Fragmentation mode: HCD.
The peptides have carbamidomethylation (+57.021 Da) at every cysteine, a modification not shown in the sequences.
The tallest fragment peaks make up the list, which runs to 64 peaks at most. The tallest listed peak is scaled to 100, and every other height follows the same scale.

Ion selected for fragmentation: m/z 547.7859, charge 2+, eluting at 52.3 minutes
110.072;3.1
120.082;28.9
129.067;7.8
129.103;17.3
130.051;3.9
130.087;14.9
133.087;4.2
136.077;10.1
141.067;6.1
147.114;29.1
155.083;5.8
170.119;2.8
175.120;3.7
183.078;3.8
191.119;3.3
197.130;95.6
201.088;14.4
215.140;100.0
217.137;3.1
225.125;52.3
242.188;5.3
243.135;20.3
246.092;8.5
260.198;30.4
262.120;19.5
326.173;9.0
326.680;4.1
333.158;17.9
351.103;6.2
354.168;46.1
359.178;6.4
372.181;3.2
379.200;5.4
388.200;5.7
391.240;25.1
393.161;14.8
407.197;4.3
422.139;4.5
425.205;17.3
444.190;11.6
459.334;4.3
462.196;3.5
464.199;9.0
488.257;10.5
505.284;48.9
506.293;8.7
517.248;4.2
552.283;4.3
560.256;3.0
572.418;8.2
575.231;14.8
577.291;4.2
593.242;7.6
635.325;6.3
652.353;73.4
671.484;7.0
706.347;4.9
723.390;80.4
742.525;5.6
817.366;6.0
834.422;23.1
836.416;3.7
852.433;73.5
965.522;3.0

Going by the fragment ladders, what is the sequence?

The precursor is at m/z 547.7859, its charge is 2+, and its neutral mass is 1093.557 Da.

The y ladder begins at 19.018 (water plus a proton) and is read from the C-terminus:
y1 147.114: +128.096 = K
y2 260.198: +113.084 = L/I
y3 391.240: +131.042 = M
y4 505.284: +114.044 = N
y5 652.353: +147.069 = F
y6 723.390: +71.037 = A
y7 852.433: +129.043 = E
y8 965.522: +113.089 = L/I
From the last y ion to the whole peptide (MH+): 129.04 = E

Starting from a proton (1.007), the b series reads from the N-terminus:
b2 243.135: +242.128 = a gap consistent with E + L/I, or K + N
b3 372.181: +129.046 = E

The peptide that matches is ELEAFNMLK, with a calculated mass of 1093.548 Da. The mass differences alone cannot distinguish L from I.

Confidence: firm, 99%
Identified fragments:
y1	147.114
y2	260.198
y3	391.240
y4	505.284
y5	652.353
y5^2	326.680
y6	723.390
y7	852.433
y8	965.522
b2	243.135
b3	372.181
y1-18	129.103
y1-17	130.087
y2-18	242.188
y4-17	488.257
y5-17	635.325
y7-18	834.422
b2-18	225.125
b3-18	354.168
b4-18	425.205
b7-18	817.366
a2	215.140
int. EA-18	183.078
int. EA	201.088
int. NM	246.092
int. FN	262.120
int. AFN	333.158
int. NML	359.178
int. FNM	393.161
int. AFNM	464.199
immonium F	120.082